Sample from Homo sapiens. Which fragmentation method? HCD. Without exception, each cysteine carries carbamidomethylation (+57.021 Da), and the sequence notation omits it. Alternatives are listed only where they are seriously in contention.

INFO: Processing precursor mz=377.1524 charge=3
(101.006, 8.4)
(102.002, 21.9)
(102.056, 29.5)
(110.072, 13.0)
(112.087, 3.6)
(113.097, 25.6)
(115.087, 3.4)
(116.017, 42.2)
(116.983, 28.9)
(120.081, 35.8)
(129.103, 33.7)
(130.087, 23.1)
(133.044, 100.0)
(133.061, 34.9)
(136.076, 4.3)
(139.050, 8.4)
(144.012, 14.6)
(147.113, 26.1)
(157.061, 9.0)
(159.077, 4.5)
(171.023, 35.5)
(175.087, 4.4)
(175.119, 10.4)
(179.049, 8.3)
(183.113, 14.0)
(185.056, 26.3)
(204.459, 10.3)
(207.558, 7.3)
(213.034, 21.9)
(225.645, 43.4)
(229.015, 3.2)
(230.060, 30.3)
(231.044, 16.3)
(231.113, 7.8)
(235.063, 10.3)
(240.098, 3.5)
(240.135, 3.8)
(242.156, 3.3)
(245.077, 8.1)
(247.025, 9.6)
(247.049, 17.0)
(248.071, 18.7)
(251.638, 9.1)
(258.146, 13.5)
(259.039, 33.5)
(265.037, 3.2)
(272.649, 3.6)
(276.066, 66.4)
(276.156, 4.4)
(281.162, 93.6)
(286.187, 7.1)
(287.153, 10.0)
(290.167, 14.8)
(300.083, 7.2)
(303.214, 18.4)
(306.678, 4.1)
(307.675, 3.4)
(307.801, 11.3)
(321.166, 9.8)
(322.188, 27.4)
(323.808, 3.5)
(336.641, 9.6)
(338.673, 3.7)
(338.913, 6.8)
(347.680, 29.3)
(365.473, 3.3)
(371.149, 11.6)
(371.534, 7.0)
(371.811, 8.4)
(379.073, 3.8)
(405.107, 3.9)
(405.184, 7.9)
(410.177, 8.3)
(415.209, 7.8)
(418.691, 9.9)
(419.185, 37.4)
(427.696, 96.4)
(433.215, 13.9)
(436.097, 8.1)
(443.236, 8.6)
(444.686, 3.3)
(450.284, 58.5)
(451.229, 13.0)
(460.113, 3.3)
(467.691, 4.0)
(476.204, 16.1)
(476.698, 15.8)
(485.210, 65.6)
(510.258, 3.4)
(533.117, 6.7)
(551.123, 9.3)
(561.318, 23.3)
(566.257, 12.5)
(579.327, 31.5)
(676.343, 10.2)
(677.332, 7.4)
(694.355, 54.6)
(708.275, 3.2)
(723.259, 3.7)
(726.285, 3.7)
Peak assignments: {"y1": 147.113, "y2": 303.214, "y3": 450.284, "y3(2+)": 225.645, "y4": 579.327, "y4(2+)": 290.167, "y5": 694.355, "y5(2+)": 347.680, "y6(2+)": 427.696, "y7(2+)": 485.210, "y7(3+)": 323.808, "b2": 276.066, "b3": 436.097, "b4": 551.123, "y1-H2O": 129.103, "y1-NH3": 130.087, "y2-NH3": 286.187, "y4-H2O": 561.318, "y4-H2O(2+)": 281.162, "y5-H2O": 676.343, "y5-NH3": 677.332, "y5-H2O(2+)": 338.673, "y6-H2O(2+)": 418.691, "y6-NH3(2+)": 419.185, "y7-H2O(2+)": 476.204, "y7-NH3(2+)": 476.698, "b4-H2O": 533.117, "a1": 133.044, "a2": 248.071, "p-H2O(3+)": 371.149, "internal DE": 245.077, "internal CDE": 405.107, "imm. E": 102.056, "imm. R-NH3": 112.087, "imm. F": 120.081}
What it could be:
* CDCDEFRK [almost certain, 99%]
Modified residues: only the fixed ones; Elemental formula: C44H68N14O17S2; Precursor error: +2.2 ppm; Matched intensity: 58%; Bond coverage: 7 of 7